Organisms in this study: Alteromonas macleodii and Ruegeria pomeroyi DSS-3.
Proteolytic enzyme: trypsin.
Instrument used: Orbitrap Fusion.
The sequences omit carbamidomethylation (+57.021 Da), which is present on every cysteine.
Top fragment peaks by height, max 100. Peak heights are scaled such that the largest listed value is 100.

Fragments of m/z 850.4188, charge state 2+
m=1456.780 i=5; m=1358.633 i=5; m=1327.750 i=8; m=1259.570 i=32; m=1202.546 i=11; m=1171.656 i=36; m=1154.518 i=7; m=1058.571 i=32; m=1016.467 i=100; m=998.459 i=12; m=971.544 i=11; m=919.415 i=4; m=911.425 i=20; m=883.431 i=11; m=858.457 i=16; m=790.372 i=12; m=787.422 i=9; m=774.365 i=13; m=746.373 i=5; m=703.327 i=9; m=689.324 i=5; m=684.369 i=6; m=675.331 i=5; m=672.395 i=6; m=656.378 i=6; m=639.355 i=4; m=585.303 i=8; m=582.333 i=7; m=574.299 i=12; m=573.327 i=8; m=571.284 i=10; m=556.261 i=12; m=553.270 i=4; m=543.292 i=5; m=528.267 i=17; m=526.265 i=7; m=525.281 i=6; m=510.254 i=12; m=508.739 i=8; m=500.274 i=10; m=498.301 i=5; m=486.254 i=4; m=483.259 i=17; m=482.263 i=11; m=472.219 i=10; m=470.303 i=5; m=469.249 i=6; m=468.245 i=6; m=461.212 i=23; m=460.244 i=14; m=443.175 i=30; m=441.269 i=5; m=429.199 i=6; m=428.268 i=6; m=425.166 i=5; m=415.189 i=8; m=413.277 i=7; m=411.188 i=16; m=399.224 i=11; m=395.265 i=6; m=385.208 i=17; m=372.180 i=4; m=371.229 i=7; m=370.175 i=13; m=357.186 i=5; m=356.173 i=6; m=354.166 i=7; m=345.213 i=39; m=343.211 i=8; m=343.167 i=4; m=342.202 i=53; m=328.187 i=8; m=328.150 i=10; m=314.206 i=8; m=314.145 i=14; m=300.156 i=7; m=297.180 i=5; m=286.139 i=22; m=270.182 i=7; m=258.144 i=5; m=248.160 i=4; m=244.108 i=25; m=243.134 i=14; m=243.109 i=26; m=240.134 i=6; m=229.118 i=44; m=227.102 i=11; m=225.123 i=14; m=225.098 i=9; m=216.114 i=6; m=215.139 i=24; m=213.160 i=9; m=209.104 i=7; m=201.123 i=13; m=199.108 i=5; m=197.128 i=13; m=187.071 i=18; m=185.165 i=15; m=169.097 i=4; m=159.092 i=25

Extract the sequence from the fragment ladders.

The neutral mass calculated from the precursor m/z 850.4188 and charge 2+ is 1698.823 Da.

Starting from water plus a proton (19.018), the y series reads from the C-terminus:
y2 243.109: +224.091 = a gap (could be H + S, in either order)
y3 314.145: +71.036 = A
y4 461.212: +147.067 = F
y5 574.299: +113.087 = L/I
y6 689.324: +115.025 = D
y7 790.372: +101.048 = T
y8 919.415: +129.043 = E
y9 1016.467: +97.052 = P
y10 1202.546: +186.079 = W
y11 1259.570: +57.024 = G
y12 1358.633: +99.063 = V
The whole peptide (MH+) lies 341.20 above the last y ion, matching unidentified residues

b series | from N-terminus | start H+ (1.007):
b2 229.118: +228.111 = a gap (could be D + L/I, or E + V, or M + P, in either order)
b3 342.202: +113.084 = L/I
b4 441.269: +99.067 = V
b6 684.369: +243.100 = a gap (could be D + Q, or E + N, or G + W, in either order)

The steps fix [228.111]LVGWPETDLFA[224.091], where a mass stands for residues that they leave open. Leu and Ile weigh the same, so both are written L.

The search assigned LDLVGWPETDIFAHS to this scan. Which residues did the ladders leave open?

LD accounts for the 228.111 gap (calc. 228.111).
HS accounts for the 224.091 gap (calc. 224.091).
Peptide mass: 1698.825 Da (calculated).

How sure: 99%
Interpreted peaks:
* 159.092 = Imm-W
* 201.123 = a2
* 225.098 = y2-H2O
* 229.118 = b2
* 243.109 = y2
* 270.182 = internal-LVG
* 314.145 = y3
* 314.206 = a3
* 328.150 = internal-PET
* 328.187 = internal-DLV
* 342.202 = b3
* 356.173 = internal-FAH
* 385.208 = internal-DLVG
* 413.277 = a4
* 441.269 = b4
* 443.175 = internal-PETD
* 461.212 = y4
* 508.739 = y9²⁺
* 556.261 = internal-PETDI
* 574.299 = y5
* 656.378 = a6
* 684.369 = b6
* 689.324 = y6
* 703.327 = internal-PETDIF
* 790.372 = y7
* 919.415 = y8
* 998.459 = y9-H2O
* 1016.467 = y9
* 1202.546 = y10
* 1259.570 = y11
* 1358.633 = y12